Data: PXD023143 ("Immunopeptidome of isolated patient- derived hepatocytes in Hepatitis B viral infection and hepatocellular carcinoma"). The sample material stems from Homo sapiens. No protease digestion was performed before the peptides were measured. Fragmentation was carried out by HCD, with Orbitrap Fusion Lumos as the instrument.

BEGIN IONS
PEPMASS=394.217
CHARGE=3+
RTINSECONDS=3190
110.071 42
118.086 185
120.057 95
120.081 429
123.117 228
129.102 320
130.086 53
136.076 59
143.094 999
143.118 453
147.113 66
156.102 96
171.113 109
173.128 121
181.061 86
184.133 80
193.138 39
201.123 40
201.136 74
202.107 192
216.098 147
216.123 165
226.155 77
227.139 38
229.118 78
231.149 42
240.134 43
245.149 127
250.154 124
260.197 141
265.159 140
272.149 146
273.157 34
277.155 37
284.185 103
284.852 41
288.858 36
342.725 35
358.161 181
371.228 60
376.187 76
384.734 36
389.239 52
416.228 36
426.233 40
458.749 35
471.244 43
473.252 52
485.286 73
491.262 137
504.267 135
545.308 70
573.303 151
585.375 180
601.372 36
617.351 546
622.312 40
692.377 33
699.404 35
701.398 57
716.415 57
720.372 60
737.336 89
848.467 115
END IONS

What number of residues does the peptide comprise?
The peptide is 10 residues long.

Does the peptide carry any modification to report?
None.

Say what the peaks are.
y1+: 118.086
immonium F: 120.081
b2+: 216.098
y3-H2O+: 376.187
b8++: 458.749
b4-H2O+: 473.252
b4+: 491.262
b6+: 716.415

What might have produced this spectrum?
* SQKFPKAEFV, 0.98

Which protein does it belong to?
Albumin (ALB, P02769, Bos taurus), residues 243 to 252.

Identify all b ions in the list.
b2, b4, b6 and b8.